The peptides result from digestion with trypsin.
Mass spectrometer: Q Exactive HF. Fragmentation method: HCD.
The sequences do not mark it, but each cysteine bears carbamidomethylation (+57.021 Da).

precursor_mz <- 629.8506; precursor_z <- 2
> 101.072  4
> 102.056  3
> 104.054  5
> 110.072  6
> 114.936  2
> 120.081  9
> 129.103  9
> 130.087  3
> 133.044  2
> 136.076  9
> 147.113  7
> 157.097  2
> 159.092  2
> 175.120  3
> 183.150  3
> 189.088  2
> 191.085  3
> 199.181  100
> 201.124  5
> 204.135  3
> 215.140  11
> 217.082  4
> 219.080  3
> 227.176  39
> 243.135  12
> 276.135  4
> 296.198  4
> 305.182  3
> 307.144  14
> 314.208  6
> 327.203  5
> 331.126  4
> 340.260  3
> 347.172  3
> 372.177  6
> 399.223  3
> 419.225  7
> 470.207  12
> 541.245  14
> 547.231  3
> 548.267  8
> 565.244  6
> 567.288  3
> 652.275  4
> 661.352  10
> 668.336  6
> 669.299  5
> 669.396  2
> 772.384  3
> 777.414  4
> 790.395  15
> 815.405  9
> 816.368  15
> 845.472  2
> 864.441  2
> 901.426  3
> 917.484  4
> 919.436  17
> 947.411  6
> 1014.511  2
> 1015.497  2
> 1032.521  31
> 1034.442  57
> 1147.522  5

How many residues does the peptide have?
11 amino acid residues.

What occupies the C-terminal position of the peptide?
K, that is, lysine.

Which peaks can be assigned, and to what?
m/z 102.056: imm(E)
m/z 129.103: y1-H2O
m/z 130.087: y1-NH3
m/z 147.113: y1
m/z 199.181: a2
m/z 204.135: y2
m/z 215.140: int LE-CO
m/z 227.176: b2
m/z 243.135: int LE
m/z 305.182: y3
m/z 340.260: b3
m/z 372.177: int LEE
m/z 419.225: y4
m/z 548.267: y5
m/z 661.352: y6
m/z 772.384: y7-H2O
m/z 790.395: y7
m/z 901.426: y8-H2O
m/z 919.436: y8
m/z 1014.511: y9-H2O
m/z 1015.497: y9-NH3
m/z 1032.521: y9

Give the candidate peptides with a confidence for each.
{"LILEEIENTGK": "near certain, 99%"}
Likely co-fragmented peptide: TDNLFTTGFSR, 2+, precursor 629.81. Ions: y1 175.120, b2 217.082, b3 331.126, y5 567.288, y6 668.336, y7 815.405